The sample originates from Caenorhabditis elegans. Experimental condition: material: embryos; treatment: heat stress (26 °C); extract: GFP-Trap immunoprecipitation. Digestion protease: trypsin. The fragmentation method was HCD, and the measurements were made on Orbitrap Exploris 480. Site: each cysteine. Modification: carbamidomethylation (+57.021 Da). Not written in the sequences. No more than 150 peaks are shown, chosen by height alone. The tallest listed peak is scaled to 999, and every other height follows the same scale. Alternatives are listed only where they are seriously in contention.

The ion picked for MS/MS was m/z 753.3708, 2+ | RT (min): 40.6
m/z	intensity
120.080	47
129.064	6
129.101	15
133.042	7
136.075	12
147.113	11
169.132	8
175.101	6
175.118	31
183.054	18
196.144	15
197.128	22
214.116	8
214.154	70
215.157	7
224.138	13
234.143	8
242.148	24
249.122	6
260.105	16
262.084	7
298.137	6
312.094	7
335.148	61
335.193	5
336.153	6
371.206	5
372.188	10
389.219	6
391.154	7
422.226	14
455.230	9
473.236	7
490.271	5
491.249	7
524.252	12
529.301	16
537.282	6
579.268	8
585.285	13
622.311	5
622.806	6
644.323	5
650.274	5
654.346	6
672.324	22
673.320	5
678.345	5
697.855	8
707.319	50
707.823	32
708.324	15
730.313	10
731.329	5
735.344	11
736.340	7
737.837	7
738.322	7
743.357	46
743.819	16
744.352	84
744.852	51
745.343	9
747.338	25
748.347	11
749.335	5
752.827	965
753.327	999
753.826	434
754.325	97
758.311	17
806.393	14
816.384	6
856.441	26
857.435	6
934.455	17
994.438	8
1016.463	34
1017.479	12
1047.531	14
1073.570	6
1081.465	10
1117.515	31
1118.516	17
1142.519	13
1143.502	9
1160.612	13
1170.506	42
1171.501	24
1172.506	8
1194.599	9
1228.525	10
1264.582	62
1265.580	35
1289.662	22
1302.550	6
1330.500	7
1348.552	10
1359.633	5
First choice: QIFTCIASYSTSK 99%
Modified residues: only the fixed ones
Formula: C66H104N16O22S
Calculated monoisotopic mass: 1504.7232 Da
Explained intensity: 18%
Protein's organism: Caenorhabditis elegans
Observed mass: 1504.727 Da
Residues whose order the peaks leave open: Q1-I2
Fragment annotation: 147.11 is y1; 234.14 is y2; 335.19 is y3; 422.23 is y4; 585.29 is y5; 672.32 is y6; 743.36 is y7; 372.19 is y7++; 856.44 is y8; 1016.46 is y9; 1117.52 is y10; 1264.58 is y11; 242.15 is b2; 389.22 is b3; 490.27 is b4; 1359.63 is b12; 129.10 is y1-H2O; 224.14 is b2-H2O; 371.21 is b3-H2O; 473.24 is b4-NH3; 214.15 is a2; 744.35 is precursor-H2O++; 249.12 is int FT; 262.08 is int TC; 120.08 is immonium F; 133.04 is immonium C(cam); 136.08 is immonium Y; 215.16 is a2 isotope; 744.85 is precursor-H2O++ isotope; 1118.52 is y10 isotope; 1265.58 is y11 isotope